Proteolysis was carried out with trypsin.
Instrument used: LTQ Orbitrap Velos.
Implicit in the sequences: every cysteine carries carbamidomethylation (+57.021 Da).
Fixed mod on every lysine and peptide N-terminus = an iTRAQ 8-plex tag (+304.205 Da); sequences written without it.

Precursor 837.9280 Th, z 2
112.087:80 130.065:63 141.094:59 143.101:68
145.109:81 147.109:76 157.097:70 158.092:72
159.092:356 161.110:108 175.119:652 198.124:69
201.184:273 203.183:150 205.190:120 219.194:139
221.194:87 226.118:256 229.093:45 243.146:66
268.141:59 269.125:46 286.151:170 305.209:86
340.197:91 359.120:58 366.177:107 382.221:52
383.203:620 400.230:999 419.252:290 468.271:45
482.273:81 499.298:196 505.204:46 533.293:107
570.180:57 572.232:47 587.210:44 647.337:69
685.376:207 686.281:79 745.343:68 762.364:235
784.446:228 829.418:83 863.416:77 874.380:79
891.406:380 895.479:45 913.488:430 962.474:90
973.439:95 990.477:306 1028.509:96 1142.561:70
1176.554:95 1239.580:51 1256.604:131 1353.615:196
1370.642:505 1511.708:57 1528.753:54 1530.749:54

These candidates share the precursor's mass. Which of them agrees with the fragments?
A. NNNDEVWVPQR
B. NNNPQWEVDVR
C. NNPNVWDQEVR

Option A: NNNDEVWVPQR. How many b and y ions does each candidate match? 16 for A, 7 for B and 5 for C.

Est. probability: 0.99
Annotated peaks:
112.09	imm. R-NH3
158.09	y1-NH3
159.09	imm. W
175.12	y1
198.12	PQ-CO internal
226.12	PQ internal
229.09	NN internal
286.15	y2-NH3
305.21	whole tag
359.12	NDE internal
382.22	y3-H2O
383.20	y3-NH3
400.23	y3
419.25	b1
482.27	y4-NH3
499.30	y4
533.29	b2
647.34	b3
685.38	y5
745.34	b4-NH3
762.36	b4
784.45	y6
829.42	precursor-NH3++
863.42	a5
874.38	b5-NH3
891.41	b5
895.48	y7-H2O
913.49	y7
973.44	b6-NH3
990.48	b6
1028.51	y8
1142.56	y9
1176.55	b7
1239.58	y10-NH3
1256.60	y10